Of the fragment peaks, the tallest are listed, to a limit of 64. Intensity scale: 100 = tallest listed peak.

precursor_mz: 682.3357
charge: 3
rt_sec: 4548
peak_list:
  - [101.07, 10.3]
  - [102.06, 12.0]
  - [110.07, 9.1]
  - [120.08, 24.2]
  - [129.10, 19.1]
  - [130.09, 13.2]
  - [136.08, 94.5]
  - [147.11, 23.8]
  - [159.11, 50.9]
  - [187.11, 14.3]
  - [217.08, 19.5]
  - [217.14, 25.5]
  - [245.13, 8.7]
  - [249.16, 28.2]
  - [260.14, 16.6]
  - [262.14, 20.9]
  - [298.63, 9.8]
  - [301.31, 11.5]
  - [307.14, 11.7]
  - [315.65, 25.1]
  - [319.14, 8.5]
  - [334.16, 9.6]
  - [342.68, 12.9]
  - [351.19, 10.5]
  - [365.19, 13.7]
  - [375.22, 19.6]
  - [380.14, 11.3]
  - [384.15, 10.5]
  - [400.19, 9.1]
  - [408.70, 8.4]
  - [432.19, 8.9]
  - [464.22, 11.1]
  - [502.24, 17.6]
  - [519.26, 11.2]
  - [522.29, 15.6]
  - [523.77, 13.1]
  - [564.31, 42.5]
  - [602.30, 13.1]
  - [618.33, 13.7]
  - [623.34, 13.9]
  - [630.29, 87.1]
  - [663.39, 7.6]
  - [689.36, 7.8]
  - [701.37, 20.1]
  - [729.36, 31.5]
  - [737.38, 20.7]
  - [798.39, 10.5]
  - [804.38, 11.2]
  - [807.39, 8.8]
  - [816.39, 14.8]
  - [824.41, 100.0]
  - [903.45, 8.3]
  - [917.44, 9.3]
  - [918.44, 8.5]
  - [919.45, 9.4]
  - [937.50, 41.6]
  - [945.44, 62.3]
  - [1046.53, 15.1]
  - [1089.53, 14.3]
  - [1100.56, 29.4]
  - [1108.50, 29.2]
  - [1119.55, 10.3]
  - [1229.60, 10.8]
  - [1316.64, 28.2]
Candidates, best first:
1. SRSGNQVSEYISNTFLDK, probability 99%
Mods: none; Elemental formula: C87H137N25O32; Calculated mass: 2043.9861 Da; Matched intensity: 74%; Bonds covered: 13 of 17; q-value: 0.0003; Residues whose order the peaks leave open: S1-N5
Identified fragments:
147.11,y1
262.14,y2
375.22,y3
522.29,y4
623.34,y5
737.38,y6
824.41,y7
937.50,y8
1100.56,y9
1229.60,y10
1316.64,y11
502.24,b5
630.29,b6
315.65,b6++
729.36,b7
365.19,b7++
816.39,b8
408.70,b8++
945.44,b9
1108.50,b10
129.10,y1-H2O
130.09,y1-NH3
807.39,y7-NH3
307.14,b6-NH3++
798.39,b8-H2O
400.19,b8-NH3++
464.22,b9-H2O++
602.30,a6
701.37,a7
917.44,a9
159.11,internal VS-CO
187.11,internal VS
217.08,internal SE
380.14,internal SEY
101.07,imm. Q
102.06,imm. E
120.08,imm. F
136.08,imm. Y

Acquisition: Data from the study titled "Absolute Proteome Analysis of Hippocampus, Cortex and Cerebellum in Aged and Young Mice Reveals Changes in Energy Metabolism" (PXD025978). Source species: Mus musculus. The sample: strain: C57BL/10J; extract: SDS lysate, MED FASP LysC and trypsin digest. The sample was digested using trypsin. Instrument = Q Exactive HF; fragmentation = HCD.